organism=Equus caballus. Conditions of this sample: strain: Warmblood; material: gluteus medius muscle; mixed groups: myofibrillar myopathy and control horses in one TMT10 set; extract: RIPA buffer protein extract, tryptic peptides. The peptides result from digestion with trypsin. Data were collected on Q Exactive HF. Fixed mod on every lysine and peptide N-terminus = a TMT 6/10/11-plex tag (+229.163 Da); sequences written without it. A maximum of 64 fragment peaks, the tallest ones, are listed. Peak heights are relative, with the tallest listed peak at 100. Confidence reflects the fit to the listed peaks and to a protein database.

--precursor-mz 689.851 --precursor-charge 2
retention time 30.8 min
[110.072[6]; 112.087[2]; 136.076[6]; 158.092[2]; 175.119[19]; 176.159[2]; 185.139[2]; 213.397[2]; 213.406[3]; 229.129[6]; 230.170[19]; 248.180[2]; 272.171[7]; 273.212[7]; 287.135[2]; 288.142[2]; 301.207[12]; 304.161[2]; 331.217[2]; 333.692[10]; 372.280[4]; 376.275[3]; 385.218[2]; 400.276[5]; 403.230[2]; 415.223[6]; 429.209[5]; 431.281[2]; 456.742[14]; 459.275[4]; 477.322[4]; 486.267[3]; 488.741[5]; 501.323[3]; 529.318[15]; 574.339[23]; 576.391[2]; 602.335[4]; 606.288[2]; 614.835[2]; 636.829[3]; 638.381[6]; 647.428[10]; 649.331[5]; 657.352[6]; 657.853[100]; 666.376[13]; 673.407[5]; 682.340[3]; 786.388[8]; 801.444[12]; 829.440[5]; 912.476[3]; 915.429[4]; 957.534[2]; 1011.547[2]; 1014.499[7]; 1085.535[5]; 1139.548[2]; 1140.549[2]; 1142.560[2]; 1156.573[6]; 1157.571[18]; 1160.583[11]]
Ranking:
  AVEHYM[Oxidation]VER (near certain)
Modifications: oxidation on M6; Chemical formula: C57[13C]4H96N15[15N]O18S; Calculated monoisotopic mass: 1377.6914 Da; Matched intensity: 64%; Backbone bonds with an ion: 8 of 8; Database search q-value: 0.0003; Order not shown by the fragments: none
Peak assignments:
657.853	prec-CH4SO++
175.119	y1+
230.170	tag ion
529.318	b3+
666.376	b4+
301.207	b1+
801.444	a5+
333.692	b4++
786.388	y6-CH4SO+
1014.499	y8-CH4SO+
273.212	a1+
110.072	H immonium
415.223	b5++
136.076	Y immonium
638.381	a4+
400.276	b2+
649.331	y5-CH4SO+
829.440	b5+
488.741	b6++
915.429	y7-CH4SO+
372.280	a2+
501.323	a3+
912.476	b6-CH4SO+
486.267	y4-CH4SO+
403.230	y3+
112.087	R-NH3 immonium
158.092	y1-NH3+
304.161	y2+
287.135	y2-NH3+
1011.547	b7-CH4SO+
385.218	y3-H2O+